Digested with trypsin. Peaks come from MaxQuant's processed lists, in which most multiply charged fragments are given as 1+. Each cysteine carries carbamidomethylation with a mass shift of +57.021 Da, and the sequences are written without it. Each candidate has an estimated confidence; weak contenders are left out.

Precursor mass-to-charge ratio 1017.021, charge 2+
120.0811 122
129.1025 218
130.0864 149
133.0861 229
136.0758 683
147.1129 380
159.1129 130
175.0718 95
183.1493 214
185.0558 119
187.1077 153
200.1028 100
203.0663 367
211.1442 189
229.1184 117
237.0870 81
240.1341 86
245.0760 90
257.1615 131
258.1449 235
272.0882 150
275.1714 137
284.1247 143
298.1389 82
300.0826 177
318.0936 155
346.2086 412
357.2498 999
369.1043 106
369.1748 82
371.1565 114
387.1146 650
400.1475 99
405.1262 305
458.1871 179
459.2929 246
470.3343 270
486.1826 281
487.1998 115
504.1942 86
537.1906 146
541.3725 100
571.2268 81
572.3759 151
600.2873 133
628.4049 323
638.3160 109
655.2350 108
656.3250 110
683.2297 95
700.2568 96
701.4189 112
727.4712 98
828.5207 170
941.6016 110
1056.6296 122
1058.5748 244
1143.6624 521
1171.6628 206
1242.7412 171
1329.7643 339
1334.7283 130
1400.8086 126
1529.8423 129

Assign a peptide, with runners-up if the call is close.
1. DSDSVEASVSDITVSALPIK (very strong)

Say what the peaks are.
y1-H2O = 129.1025 | y1-NH3 = 130.0864 | y1 = 147.1129 | internal-SV-CO = 159.1129 | a2 = 175.0718 | internal-LP-CO = 183.1493 | b2-H2O = 185.0558 | internal-SV = 187.1077 | b2 = 203.0663 | internal-LP = 211.1442 | internal-VE = 229.1184 | internal-ASV-H2O = 240.1341 | internal-ASV = 258.1449 | b3-H2O = 300.0826 | b3 = 318.0936 | y3 = 357.2498 | b4-H2O = 387.1146 | b4 = 405.1262 | y4 = 470.3343 | b5-H2O = 486.1826 | b5 = 504.1942 | y5 = 541.3725 | y6 = 628.4049 | y7 = 727.4712 | y8 = 828.5207 | y9 = 941.6016 | y10 = 1056.6296 | y11 = 1143.6624 | y12 = 1242.7412 | y13 = 1329.7643 | y14 = 1400.8086 | y15 = 1529.8423

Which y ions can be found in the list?
y1, y3, y4, y5, y6, y7, y8, y9, y10, y11, y12, y13, y14 and y15.

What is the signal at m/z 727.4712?
m/z 727.4712 is labelled y7, which refers to the last 7 residues (VSALPIK), charge 1+.

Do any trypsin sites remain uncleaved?
No missed cleavages.